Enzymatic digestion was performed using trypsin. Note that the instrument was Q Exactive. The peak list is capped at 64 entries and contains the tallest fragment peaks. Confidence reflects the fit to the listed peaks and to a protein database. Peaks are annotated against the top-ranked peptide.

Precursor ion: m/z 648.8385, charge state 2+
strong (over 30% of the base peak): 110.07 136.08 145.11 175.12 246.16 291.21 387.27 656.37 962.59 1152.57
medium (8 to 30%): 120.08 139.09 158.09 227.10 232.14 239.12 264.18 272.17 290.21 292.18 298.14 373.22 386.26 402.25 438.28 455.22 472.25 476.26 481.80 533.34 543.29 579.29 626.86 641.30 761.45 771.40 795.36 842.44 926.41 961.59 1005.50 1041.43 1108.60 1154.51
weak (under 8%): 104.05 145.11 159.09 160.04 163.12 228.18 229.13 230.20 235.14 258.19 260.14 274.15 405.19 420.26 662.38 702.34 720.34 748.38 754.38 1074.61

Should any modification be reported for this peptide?
Yes, list an iTRAQ 4-plex tag on the N-terminus.

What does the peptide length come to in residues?
Residue count: 10.

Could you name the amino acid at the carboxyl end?
R (arginine).

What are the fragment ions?
y1 +R 175.12
y2 +A 246.16
y4 +PE 472.25
y5 +A 543.29
y6 +L 656.37
y7 +D 771.40
y8 +A 842.44
y9 +Y 1005.50
b1 +[iTRAQ4plex]-F 292.18
b4 +YAD 641.30
b5 +L 754.38
y1-NH3 158.09
y2-NH3 229.13
y4-NH3 455.22
a1 264.18
internal-APE 298.14
imm. F 120.08
imm. Y 136.08
cleaved tag 145.11

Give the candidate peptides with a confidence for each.
[iTRAQ4plex]-FYADLAPEAR
Confidence: very high
Other candidates: none

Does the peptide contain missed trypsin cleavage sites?
Missed cleavages: none.

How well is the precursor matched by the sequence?
The theoretical value, m/z 648.8389, yields a relative error of -0.6 ppm.